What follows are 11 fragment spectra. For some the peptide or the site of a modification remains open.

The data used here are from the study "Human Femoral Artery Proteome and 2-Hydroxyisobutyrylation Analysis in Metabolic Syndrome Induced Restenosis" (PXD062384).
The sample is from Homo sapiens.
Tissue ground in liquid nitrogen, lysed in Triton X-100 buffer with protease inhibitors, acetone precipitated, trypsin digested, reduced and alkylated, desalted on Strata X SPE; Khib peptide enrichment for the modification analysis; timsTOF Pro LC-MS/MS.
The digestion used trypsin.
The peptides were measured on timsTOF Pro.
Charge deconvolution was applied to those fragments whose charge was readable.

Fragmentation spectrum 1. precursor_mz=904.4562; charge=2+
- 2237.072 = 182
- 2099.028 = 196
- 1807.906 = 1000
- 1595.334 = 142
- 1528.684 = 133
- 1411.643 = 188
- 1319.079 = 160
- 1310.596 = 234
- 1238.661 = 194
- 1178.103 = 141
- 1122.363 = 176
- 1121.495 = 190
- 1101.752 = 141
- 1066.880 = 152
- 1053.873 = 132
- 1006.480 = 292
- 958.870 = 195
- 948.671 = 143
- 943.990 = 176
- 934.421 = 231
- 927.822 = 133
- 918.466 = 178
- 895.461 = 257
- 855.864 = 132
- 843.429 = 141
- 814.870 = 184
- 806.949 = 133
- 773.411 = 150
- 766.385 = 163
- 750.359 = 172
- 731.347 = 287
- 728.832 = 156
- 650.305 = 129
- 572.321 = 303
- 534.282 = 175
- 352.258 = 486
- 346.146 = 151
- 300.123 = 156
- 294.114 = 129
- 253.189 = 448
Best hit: [Delta:H(2)C(2)]-LLVFSTDAGFHFAGDGK (low)
Interpreted peaks: 253.19 b2, 352.26 b3, 728.83 y14++, 731.35 y7, 895.46 prec-H2O++, 1006.48 y10, 1121.50 y11, 1807.91 prec

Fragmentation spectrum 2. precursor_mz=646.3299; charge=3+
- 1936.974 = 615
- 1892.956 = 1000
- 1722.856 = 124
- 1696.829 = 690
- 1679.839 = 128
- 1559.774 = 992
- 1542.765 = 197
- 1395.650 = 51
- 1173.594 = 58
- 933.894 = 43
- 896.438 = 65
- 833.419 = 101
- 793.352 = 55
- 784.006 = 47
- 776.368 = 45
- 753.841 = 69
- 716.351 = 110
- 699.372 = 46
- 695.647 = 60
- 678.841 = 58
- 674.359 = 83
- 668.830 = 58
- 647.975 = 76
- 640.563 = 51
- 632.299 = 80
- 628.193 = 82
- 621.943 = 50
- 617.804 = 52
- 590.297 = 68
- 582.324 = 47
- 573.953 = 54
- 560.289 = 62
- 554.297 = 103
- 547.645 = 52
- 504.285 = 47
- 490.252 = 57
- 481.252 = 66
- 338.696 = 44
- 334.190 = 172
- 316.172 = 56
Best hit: [Delta:H(2)C(2)]-TLHPDLGTDKDKEQWK (very low)
Interpreted peaks: 481.25 y7++, 590.30 b5, 617.80 y10++, 674.36 b12++, 833.42 y6, 896.44 y15-H2O++, 1542.77 y13-NH3, 1559.77 y13, 1696.83 y14, 1936.97 prec

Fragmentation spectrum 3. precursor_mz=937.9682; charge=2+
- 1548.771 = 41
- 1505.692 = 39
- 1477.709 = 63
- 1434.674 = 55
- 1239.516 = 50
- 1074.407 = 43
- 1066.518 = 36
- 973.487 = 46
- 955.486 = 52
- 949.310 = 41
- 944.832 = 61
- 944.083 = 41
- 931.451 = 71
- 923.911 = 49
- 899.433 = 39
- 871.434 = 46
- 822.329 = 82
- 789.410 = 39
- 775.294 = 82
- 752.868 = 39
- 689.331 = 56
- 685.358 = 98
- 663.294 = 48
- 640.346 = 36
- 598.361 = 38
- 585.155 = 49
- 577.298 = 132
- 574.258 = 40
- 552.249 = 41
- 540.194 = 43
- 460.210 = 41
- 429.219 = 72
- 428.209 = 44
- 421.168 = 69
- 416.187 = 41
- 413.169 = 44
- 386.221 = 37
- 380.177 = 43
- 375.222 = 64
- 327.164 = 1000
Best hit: FTQVTPTSLSAQWTPPN (low)
Interpreted peaks: 327.16 y3, 428.21 y4, 577.30 b5, 1548.77 b14

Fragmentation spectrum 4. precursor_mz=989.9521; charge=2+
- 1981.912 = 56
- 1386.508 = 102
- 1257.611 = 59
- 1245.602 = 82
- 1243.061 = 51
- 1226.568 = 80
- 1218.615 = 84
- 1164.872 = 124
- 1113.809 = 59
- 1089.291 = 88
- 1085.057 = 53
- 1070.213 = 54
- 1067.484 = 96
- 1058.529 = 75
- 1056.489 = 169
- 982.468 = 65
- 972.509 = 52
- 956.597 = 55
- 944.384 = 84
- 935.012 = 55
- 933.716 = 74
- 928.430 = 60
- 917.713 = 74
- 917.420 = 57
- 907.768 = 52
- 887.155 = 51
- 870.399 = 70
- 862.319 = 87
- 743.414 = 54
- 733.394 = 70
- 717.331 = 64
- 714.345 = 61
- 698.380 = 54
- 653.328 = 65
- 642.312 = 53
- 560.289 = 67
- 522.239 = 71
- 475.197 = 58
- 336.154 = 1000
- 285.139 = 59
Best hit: LPEEWSQWLGGSSWPGY (fairly high)
Calculated mass: 1977.8897 Da; Precursor error: -0.0 ppm; Intensity explained: 37%; Order taken from the database: L1-Q7, L9-G10, G11-S13, P15-Y17
Interpreted peaks: 336.15 y3, 522.24 y4, 870.40 b7, 1056.49 b8, 1226.57 b10

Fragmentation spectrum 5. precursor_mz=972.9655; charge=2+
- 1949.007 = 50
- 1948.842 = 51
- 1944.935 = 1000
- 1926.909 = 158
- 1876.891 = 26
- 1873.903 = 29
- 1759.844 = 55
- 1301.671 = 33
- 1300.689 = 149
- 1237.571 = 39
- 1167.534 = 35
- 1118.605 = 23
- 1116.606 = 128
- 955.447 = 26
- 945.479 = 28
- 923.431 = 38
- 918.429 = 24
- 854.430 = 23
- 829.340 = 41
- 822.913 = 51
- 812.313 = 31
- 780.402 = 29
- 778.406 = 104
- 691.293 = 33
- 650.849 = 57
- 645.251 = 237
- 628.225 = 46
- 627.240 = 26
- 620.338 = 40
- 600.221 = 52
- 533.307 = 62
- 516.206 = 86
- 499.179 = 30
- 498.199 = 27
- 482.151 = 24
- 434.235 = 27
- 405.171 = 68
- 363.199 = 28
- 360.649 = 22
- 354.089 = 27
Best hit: ANN[Deamidated]SQEPSPQLASSVASTR (medium) or AN[Deamidated]NSQEPSPQLASSVASTR (very low)
Interpreted peaks, taking the likeliest candidate: 363.20 y3, 434.24 y4, 498.20 b5-H2O, 499.18 b5-NH3, 516.21 b5, 533.31 y5, 620.34 y6, 627.24 b6-H2O, 628.23 b6-NH3, 645.25 b6, 650.85 y13++, 778.41 y8, 812.31 b8-NH3, 822.91 y16++, 829.34 b8, 1116.61 y11, 1167.53 b11, 1300.69 y13, 1759.84 y17, 1873.90 y18, 1944.94 prec

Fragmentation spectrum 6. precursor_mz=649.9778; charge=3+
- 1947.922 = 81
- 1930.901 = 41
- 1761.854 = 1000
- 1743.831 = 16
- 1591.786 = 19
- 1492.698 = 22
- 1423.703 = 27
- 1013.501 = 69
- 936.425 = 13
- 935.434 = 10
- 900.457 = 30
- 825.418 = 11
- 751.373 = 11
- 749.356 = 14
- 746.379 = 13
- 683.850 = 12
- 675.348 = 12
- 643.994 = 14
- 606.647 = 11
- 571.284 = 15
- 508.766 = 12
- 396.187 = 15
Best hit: GEP[Oxidation]GPAGPQGAP[Oxidation]GPAGEEGKR (very low)
Interpreted peaks: 396.19 int(P[Oxidation]GPAG), 571.28 y12++, 675.35 y6, 683.85 y14++, 746.38 y7, 825.42 y8-H2O, 900.46 y9, 935.43 b11, 1013.50 y10, 1423.70 y15, 1591.79 y17, 1743.83 y19-H2O, 1761.85 y19, 1947.92 prec

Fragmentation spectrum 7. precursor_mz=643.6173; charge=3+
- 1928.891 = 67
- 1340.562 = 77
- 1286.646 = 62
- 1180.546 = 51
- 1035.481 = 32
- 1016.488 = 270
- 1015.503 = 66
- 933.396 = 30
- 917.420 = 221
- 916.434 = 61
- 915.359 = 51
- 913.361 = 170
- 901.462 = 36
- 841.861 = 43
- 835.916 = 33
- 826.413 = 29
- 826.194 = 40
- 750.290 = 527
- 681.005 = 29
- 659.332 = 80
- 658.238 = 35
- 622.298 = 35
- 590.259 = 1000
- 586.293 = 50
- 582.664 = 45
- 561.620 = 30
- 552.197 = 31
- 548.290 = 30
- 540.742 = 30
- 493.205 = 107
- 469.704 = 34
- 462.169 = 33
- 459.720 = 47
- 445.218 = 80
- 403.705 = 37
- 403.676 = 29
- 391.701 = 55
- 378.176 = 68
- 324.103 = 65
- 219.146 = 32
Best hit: FVFHQEQ[Deamidated]VYC[Carbamidomethyl]PDC[Carbamidomethyl]AK (fairly high)
Calculated mass: 1927.8233 Da; Precursor error: +3.5 ppm; Intensity explained: 67%; Order taken from the database: F1-V2, F3-Q5, E6-Q7, C13-K15
Interpreted peaks: 219.15 a2, 324.10 int(YC[Carbamidomethyl]), 378.18 y3, 493.21 y4, 590.26 y5, 659.33 b5, 750.29 y6, 841.86 y13++, 913.36 y7, 917.42 b7, 1016.49 b8

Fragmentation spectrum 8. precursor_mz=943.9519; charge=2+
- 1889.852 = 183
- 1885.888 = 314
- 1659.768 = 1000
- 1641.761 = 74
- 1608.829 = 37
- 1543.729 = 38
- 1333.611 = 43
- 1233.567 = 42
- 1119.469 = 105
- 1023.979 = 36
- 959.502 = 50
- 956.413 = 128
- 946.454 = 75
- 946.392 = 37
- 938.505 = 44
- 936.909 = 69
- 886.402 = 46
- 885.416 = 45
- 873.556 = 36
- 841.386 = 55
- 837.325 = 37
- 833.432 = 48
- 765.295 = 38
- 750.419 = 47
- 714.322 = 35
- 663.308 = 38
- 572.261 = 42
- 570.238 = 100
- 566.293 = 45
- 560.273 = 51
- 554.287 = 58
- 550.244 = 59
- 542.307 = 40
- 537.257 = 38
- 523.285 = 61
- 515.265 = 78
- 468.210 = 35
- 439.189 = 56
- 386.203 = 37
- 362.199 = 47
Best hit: VQPASATLYDYYNPER (fairly high)
Calculated mass: 1885.8846 Da; Precursor error: +2.4 ppm; Intensity explained: 47%; Order taken from the database: V1-Q2, P3-A6, T7-L8, N13-R16
Interpreted peaks: 515.27 y4, 554.29 b6, 750.42 b8-H2O, 841.39 y6, 885.42 y15-H2O++, 956.41 y7, 1119.47 y8, 1333.61 y10, 1641.76 y14-H2O, 1659.77 y14

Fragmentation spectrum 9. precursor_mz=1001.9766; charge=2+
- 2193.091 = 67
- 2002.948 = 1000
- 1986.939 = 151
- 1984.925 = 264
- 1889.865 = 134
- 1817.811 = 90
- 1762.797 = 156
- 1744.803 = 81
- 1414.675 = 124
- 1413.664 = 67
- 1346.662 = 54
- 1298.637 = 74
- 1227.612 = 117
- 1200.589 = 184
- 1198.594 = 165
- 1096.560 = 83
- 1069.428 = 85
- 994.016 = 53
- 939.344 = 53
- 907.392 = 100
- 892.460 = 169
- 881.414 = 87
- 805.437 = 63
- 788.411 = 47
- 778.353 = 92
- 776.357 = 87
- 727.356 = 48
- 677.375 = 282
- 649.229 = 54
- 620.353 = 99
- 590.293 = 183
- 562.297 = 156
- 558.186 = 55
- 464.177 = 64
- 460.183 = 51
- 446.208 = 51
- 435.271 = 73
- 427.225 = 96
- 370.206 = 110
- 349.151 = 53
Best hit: LQQGYN[Deamidated]AMGFSQGGQFLR (high)
Calculated mass: 2001.9367 Da; Precursor error: +1.0 ppm; Intensity explained: 64%; Order taken from the database: G9-F10, G14-Q15, F16-R18
Interpreted peaks: 349.15 int(QGY), 370.21 b3, 427.23 b4, 435.27 y3, 464.18 int(QGYN[Deamidated]), 562.30 a5, 590.29 b5, 620.35 y5, 677.38 y6, 776.36 b7, 788.41 y7-NH3, 805.44 y7, 881.41 y16++, 892.46 y8, 907.39 b8, 1096.56 y10, 1227.61 y11, 1298.64 y12, 1413.66 y13, 1744.80 y16-NH3, 1889.87 y17, 2002.95 prec

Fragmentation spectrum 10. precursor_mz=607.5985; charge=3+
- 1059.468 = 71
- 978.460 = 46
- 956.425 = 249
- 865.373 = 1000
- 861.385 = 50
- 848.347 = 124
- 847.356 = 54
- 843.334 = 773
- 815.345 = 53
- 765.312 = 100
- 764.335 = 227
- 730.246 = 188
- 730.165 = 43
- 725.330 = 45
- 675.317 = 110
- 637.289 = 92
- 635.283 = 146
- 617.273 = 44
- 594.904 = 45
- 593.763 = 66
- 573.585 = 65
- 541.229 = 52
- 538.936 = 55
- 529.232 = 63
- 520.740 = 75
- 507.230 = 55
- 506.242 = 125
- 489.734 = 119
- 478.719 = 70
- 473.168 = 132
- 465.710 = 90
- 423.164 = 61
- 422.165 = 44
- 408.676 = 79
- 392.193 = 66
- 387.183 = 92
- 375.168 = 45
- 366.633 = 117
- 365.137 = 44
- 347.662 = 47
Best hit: C[Cysteinyl]IHPC[Carbamidomethyl]IITEENMNK (fairly high)
Calculated mass: 1819.7725 Da; Precursor error: +0.6 ppm; Intensity explained: 72%; Order taken from the database: C1-H3, P4-C5, M12-K14
Interpreted peaks: 375.17 y3-NH3, 392.19 y3, 422.17 b6++, 473.17 b3, 478.72 b7++, 489.73 y8++, 506.24 y4, 529.23 b8++, 593.76 b9++, 617.27 y5-H2O, 635.28 y5, 730.25 b5, 764.34 y6, 815.35 a6, 843.33 b6, 847.36 y7-H2O, 848.35 y7-NH3, 865.37 y7, 956.43 b7, 978.46 y8

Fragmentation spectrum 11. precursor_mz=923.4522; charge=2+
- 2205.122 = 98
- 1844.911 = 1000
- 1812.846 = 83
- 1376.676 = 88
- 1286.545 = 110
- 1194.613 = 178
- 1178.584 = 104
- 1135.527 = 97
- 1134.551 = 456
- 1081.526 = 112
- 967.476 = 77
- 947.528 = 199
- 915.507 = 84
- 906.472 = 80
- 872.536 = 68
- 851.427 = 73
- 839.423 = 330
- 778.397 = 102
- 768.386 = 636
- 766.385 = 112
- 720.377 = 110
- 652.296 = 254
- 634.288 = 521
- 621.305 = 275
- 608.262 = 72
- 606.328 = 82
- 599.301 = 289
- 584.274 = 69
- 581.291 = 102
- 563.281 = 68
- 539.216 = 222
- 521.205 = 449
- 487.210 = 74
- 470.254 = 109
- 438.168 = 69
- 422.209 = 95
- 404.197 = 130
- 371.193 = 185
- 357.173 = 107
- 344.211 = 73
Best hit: Q[Ammonia-loss]YYTLLNQAPDMLHR (medium)
Interpreted peaks: 438.17 b3, 521.21 b4-H2O, 539.22 b4, 634.29 b5-H2O, 652.30 b5, 768.39 y6, 839.42 y7, 967.48 y8, 1081.53 y9, 1194.61 y10